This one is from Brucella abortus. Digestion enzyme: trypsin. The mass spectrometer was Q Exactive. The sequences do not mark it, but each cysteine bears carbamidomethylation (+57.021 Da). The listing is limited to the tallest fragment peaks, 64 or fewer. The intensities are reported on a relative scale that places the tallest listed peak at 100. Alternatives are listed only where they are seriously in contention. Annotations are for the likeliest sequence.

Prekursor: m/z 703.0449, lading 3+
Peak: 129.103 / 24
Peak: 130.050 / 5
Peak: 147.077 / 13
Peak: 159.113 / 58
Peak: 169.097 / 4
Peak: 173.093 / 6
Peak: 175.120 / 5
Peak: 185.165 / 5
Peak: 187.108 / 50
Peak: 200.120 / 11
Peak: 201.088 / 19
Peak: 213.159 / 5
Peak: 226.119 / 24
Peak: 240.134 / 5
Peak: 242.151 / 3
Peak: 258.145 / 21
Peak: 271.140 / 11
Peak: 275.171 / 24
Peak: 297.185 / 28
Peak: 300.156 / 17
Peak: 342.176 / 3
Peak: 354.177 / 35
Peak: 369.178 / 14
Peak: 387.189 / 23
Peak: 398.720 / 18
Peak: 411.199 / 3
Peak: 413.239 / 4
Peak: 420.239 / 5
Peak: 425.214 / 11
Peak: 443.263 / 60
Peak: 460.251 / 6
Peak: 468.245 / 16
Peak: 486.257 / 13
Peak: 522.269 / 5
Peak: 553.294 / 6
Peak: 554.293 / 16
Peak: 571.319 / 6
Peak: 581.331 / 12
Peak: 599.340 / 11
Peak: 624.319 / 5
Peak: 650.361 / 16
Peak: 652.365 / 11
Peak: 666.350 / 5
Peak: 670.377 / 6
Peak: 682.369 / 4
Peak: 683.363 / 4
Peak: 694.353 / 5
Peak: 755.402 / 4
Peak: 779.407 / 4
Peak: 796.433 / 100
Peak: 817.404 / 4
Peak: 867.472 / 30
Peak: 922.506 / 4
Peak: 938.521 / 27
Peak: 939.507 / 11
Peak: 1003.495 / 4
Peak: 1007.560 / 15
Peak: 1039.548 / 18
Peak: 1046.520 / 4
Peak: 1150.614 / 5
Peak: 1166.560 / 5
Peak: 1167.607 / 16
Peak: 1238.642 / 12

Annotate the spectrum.
mz,ion
147.077,y1
275.171,y2
443.263,y4
571.319,y5
796.433,y7
398.720,y7^2
867.472,y8
1039.548,y10
1167.607,y12
1238.642,y13
187.108,b2
258.145,b3
387.189,b4
486.257,b5
599.340,b6
670.377,b7
130.050,y1-NH3
554.293,y5-NH3
779.407,y7-NH3
169.097,b2-H2O
240.134,b3-H2O
369.178,b4-H2O
468.245,b5-H2O
581.331,b6-H2O
652.365,b7-H2O
922.506,b10-H2O
159.113,a2
173.093,int(AT)
185.165,int(VL-CO)
201.088,int(AE)
213.159,int(VL)
226.119,int(PQ)
271.140,int(AAQ)
300.156,int(VAE)
342.176,int(AAQA)
354.177,int(PQQ)
413.239,int(AEVL)
425.214,int(APQQ)
522.269,int(PQQPA)
650.361,int(PQQPAK)

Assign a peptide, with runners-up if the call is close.
SVAEVLAAQAGATAAPQQPAKQ
Estimated confidence: high, 99%

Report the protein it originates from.
DUF2059 domain-containing protein (BruAb1_1016, Q57DB8), residues 157 to 178.

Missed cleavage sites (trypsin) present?
1 in total, after K21.